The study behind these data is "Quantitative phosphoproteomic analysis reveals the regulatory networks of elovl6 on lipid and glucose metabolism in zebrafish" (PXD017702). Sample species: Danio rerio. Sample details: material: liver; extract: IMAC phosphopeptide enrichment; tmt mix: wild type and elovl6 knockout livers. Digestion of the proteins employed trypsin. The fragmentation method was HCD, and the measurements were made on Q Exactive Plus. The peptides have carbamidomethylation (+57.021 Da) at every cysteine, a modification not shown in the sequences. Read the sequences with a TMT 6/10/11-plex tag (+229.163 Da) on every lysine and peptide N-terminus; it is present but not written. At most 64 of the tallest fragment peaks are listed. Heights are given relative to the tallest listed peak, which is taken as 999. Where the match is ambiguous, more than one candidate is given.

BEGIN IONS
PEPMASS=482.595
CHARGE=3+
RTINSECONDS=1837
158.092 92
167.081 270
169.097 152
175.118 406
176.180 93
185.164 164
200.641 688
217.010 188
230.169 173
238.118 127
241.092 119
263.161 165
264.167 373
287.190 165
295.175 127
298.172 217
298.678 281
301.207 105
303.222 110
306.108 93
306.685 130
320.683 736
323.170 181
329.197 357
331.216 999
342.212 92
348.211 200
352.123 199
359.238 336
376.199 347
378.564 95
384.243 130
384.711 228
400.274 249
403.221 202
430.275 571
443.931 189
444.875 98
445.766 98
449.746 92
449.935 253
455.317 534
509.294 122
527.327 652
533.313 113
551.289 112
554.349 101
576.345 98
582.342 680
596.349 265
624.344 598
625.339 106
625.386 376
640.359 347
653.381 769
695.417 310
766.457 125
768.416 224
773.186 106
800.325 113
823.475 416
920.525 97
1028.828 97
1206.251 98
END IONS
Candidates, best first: {"TPPGAVS[+79.9663]PAALR": "99%"}
Calculated monoisotopic mass: 1444.7642 Da
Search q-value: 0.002
From protein: F-box only protein 42 isoform X1 (fbxo42, A0AC58IDV4)
Neutral mass: 1444.763 Da
Order taken from the database: P2-G4, V6-S7, A10-L11
Assigned peaks: y1-NH3+ = 158.092 | int. PA = 169.097 | y1+ = 175.118 | whole tag = 230.169 | y5++ = 264.167 | y6-H3PO4++ = 298.678 | a1+ = 303.222 | int. PPGA = 323.170 | b1+ = 331.216 | y3-NH3+ = 342.212 | y7-H3PO4++ = 348.211 | y3+ = 359.238 | a2+ = 400.274 | y4+ = 430.275 | prec-H3PO4+++ = 449.935 | y11-H3PO4++ = 509.294 | y5+ = 527.327 | a4+ = 554.349 | b4+ = 582.342 | y6-H3PO4+ = 596.349 | a5+ = 625.386 | b5+ = 653.381 | y7-H3PO4+ = 695.417 | y8-H3PO4+ = 766.457 | y9-H3PO4+ = 823.475 | y10-H3PO4+ = 920.525